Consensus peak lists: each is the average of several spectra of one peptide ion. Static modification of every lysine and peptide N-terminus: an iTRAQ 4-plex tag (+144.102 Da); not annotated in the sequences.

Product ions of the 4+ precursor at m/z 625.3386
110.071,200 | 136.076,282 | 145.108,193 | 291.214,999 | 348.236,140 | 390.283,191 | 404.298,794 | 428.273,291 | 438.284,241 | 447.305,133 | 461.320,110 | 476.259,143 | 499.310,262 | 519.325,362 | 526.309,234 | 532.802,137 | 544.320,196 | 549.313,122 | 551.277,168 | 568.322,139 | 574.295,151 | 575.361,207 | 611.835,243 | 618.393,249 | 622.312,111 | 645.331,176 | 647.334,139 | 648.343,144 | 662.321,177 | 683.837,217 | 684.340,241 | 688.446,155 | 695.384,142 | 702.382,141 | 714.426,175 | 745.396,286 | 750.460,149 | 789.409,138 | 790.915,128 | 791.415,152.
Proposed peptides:
#1 FMQASEDLLKEHYVDLK [fairly confident]
Modifications: only the fixed ones
Elemental formula: C105[13C]9H180N25[15N]3O32S
Backbone bonds with an ion: 7 of 16
Peak assignments:
m/z 110.07: immonium H
m/z 136.08: immonium Y
m/z 145.11: intact tag
m/z 291.21: y1
m/z 404.30: y2
m/z 519.33: y3
m/z 551.28: b3
m/z 618.39: y4
m/z 622.31: b4
m/z 790.92: b11++
m/z 791.42: b11++ isotope

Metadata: Species sampled: Plasmodium falciparum. Fragmentation was carried out by HCD.